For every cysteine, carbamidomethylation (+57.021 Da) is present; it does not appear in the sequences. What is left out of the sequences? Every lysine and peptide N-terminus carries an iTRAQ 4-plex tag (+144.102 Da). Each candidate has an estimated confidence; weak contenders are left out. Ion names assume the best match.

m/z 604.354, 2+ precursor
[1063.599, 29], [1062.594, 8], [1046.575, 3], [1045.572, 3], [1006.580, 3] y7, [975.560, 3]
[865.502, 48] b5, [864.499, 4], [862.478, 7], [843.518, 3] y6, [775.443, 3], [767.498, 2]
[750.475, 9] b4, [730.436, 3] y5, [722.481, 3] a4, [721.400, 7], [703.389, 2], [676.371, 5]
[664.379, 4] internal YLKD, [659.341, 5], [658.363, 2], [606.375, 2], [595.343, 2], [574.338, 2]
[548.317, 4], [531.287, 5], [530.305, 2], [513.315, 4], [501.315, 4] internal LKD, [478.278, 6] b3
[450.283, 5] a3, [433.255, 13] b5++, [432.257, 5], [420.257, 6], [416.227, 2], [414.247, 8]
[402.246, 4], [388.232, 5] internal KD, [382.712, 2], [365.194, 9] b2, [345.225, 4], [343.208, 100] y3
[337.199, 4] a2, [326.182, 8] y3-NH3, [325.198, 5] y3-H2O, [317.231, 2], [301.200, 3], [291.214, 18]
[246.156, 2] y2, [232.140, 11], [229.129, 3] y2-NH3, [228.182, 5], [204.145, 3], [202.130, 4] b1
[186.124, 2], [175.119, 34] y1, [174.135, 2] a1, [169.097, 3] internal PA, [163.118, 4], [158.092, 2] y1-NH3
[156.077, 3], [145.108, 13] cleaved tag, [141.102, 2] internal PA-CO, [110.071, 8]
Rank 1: GYLKDPAR, 99%
PTMs: only the fixed ones; Theoretical neutral mass: 1206.6964 Da; Explained intensity: 60%; Bonds covered: 7 of 7; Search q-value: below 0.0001; From protein: Long-chain-fatty-acid--CoA ligase 1 (Acsl1, P41216); Precursor neutral mass: 1206.693 Da; Stretches of unproven order: none

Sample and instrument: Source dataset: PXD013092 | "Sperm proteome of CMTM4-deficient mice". Source organism: Mus musculus. Pooled sperm proteins reduced with DTT, alkylated with iodoacetamide, trypsin digested overnight, iTRAQ labelled; analysed on a Q Exactive. Conditions of this sample: material: sperm; itraq mix: Cmtm4 knockout and wild type. Digestion protease: trypsin. The data come from Q Exactive.